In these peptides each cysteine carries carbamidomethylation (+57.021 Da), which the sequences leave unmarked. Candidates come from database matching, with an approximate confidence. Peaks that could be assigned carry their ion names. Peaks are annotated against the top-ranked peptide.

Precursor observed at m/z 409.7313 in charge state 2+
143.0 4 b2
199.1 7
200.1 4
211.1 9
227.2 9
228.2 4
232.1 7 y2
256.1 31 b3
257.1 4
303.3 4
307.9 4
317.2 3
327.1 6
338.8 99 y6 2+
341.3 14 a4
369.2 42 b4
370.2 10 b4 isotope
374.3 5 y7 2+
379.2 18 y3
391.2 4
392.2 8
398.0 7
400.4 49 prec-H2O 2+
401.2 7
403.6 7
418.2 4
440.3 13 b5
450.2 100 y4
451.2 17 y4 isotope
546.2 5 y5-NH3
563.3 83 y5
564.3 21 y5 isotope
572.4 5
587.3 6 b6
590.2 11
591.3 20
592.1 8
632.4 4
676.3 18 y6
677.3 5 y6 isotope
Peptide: AAILAM[Oxidation]GR, very strong
Theoretical neutral mass: 817.4480 Da | Error: +0.0 ppm | Share of listed intensity explained: 80% | Bonds covered: 6 of 7 | Taxon: Ceratopteris richardii | Neutral mass: 817.448 Da

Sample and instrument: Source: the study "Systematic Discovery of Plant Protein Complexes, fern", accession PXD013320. The sample under study is from Ceratopteris richardii. Experimental condition: run type: fraction series; material: frond extract; extract: native extract, size exclusion chromatography. Peptides were generated by digestion with trypsin. Spectra from Orbitrap Fusion. Fragment m/z values are accurate only to about 0.5.